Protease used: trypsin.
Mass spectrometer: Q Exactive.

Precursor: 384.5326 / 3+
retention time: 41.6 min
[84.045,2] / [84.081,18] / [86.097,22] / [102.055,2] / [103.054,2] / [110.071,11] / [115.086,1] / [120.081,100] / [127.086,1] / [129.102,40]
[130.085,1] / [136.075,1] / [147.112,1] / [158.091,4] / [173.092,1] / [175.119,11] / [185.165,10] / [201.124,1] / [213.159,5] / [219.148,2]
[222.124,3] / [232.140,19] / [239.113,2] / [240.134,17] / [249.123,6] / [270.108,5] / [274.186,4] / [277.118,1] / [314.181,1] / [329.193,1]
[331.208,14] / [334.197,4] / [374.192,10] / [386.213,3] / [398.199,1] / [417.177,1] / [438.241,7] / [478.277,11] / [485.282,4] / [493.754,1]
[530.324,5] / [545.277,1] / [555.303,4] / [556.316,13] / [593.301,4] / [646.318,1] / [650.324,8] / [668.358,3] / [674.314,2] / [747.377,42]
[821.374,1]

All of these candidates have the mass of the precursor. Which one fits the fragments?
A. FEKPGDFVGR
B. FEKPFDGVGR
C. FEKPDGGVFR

Answer A: FEKPGDFVGR.

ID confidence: secure, 99%
Peak assignments:
84.045,imm E-H2O
84.081,imm K-NH3
102.055,imm E
120.081,imm F
158.091,y1-NH3
175.119,y1
232.140,y2
249.123,a2
270.108,PGD internal
277.118,b2
314.181,y3-NH3
331.208,y3
374.192,y7^2+
417.177,PGDF internal
438.241,y8^2+
478.277,y4
493.754,y9-H2O^2+
593.301,y5
646.318,a6
650.324,y6
674.314,b6
747.377,y7